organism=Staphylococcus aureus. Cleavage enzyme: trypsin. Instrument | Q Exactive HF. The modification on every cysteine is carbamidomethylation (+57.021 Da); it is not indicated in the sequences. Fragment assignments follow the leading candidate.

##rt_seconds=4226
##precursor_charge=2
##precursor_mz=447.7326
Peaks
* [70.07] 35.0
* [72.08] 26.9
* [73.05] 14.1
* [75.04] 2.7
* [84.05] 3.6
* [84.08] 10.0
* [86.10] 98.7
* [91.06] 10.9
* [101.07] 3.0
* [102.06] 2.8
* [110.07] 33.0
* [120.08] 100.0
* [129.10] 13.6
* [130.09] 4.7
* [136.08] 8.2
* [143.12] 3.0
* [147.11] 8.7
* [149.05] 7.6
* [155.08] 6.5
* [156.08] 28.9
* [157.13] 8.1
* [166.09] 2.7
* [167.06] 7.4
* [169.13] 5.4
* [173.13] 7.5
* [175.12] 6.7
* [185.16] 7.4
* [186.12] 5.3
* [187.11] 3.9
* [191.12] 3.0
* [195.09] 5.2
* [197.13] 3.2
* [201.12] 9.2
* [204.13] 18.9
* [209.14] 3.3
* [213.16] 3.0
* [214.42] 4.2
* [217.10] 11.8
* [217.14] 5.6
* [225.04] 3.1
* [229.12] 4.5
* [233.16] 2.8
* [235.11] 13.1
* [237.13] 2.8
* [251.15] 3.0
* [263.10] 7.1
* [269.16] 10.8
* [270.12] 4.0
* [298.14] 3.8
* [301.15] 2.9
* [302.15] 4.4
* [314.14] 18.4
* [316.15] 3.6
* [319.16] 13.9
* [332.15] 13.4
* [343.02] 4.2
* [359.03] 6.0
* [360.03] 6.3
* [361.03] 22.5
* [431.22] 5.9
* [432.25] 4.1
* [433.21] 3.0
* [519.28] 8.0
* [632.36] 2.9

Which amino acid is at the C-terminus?
It is lysine (K).

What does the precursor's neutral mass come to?
Take the m/z, subtract 1.00728, multiply what remains by 2, and you get 893.451 Da.

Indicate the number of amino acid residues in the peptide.
Number of residues: 8.

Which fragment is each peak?
84.08  immonium K-NH3
86.10  immonium L/I
120.08  immonium F
129.10  y1-H2O
130.09  y1-NH3
147.11  y1
186.12  y2-H2O
187.11  y2-NH3
204.13  y2
235.11  a2
263.10  b2
298.14  internal DLS-H2O
301.15  y3-H2O
316.15  internal DLS
319.16  y3
432.25  y4
519.28  y5
632.36  y6

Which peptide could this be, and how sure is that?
{"FDLSIDGK": 0.99}